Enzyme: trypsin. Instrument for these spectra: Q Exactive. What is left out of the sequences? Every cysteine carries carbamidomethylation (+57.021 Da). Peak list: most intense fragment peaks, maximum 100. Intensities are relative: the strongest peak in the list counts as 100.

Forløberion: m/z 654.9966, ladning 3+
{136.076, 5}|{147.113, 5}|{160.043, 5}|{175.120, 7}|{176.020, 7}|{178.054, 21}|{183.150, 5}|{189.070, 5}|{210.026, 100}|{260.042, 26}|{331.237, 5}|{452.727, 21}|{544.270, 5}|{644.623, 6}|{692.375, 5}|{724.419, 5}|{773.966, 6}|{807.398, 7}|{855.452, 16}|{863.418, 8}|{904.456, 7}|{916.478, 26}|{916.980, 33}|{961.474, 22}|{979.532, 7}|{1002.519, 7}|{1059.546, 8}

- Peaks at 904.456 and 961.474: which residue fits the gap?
  The distance between the peaks is 57.018, which fits the residue mass of glycine (G), 57.021.

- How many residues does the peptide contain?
  The peptide has 18 residues.

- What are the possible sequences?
  MGAQRPLTFGPDEMTALK (confidence 0.99)

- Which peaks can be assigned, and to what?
  147.113: y1 | 331.237: y3 | 692.375: y6 | 807.398: y7 | 904.456: y8 | 452.727: y8++ | 961.474: y9 | 916.478: y17++ | 189.070: b2 | 544.270: b5 | 855.452: b8 | 1002.519: b9 | 1059.546: b10 | 916.980: y17++ 13C

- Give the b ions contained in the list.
  b2, b5, b8, b9 and b10.